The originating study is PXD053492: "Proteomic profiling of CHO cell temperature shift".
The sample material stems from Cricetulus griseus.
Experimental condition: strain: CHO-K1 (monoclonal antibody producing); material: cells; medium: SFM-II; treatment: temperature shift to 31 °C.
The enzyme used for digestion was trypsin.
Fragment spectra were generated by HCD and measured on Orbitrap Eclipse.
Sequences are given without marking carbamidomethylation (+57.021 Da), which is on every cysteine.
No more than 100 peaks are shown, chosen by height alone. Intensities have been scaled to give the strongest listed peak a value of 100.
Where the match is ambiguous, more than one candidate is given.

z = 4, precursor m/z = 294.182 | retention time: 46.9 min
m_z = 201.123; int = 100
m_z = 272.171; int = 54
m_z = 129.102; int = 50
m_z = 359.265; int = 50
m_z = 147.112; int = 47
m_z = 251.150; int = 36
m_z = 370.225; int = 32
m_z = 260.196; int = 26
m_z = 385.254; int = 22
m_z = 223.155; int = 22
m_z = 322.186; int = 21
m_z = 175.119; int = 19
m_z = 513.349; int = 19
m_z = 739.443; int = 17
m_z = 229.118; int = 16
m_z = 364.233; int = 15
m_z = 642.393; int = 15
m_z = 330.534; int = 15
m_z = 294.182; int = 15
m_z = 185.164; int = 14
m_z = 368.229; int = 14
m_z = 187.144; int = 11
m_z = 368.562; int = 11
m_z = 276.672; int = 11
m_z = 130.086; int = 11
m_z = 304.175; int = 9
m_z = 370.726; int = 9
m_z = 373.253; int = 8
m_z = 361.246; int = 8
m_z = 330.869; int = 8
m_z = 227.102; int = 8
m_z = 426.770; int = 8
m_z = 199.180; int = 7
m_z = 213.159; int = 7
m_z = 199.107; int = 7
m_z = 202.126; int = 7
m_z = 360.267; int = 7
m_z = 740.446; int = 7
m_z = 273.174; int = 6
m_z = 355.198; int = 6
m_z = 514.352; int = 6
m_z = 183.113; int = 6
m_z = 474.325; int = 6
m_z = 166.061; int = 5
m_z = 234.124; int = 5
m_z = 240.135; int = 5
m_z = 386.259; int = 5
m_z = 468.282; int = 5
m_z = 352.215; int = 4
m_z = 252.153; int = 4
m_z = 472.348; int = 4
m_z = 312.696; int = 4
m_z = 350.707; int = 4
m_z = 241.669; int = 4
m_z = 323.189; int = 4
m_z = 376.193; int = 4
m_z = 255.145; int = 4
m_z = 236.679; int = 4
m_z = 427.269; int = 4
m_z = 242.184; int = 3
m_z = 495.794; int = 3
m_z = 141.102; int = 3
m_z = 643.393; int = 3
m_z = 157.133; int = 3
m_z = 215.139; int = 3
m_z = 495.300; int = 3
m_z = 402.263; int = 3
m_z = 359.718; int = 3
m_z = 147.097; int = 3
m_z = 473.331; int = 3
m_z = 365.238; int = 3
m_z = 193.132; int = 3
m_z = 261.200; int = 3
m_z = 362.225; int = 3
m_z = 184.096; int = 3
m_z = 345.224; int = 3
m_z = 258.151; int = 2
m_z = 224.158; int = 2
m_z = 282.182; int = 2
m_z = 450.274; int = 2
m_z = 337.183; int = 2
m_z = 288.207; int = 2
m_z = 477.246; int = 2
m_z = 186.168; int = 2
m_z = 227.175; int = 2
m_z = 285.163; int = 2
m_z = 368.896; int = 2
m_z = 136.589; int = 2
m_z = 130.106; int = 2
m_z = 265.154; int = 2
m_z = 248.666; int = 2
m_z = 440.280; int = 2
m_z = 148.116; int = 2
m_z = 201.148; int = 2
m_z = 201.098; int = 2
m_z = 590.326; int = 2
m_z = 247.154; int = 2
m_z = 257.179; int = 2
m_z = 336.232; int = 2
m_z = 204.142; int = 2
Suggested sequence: ALHIPEKLPR
Confidence: firm, 99%
Other candidates: nothing close
Mods: none
Formula: C54H92N16O13
Monoisotopic mass: 1172.7030 Da
Identified fragments:
y2^2+: 136.589
a2: 157.133
y1: 175.119
y3^2+: 193.132
y6^3+: 247.154
y4-NH3^2+: 248.666
y2-NH3: 255.145
y4^2+: 257.179
y2: 272.171
y2 iso1: 273.174
parent^4+: 294.182
b3-H2O: 304.175
y5-H2O^2+: 312.696
b3: 322.186
b3 iso1: 323.189
y8^3+: 330.534
y8^3+ iso1: 330.869
internal PEK-H2O: 337.183
internal PEK: 355.198
internal LHI: 364.233
internal LHI iso1: 365.238
y9^3+: 368.229
y9^3+ iso1: 368.562
y9^3+ iso2: 368.896
y6^2+: 370.225
y6^2+ iso1: 370.726
y3: 385.254
y3 iso1: 386.259
y7^2+: 426.770
y7^2+ iso1: 427.269
internal IPEK: 468.282
internal HIPE: 477.246
y8^2+: 495.300
y4: 513.349
y4 iso1: 514.352
y5: 642.393
y5 iso1: 643.393
y6: 739.443
y6 iso1: 740.446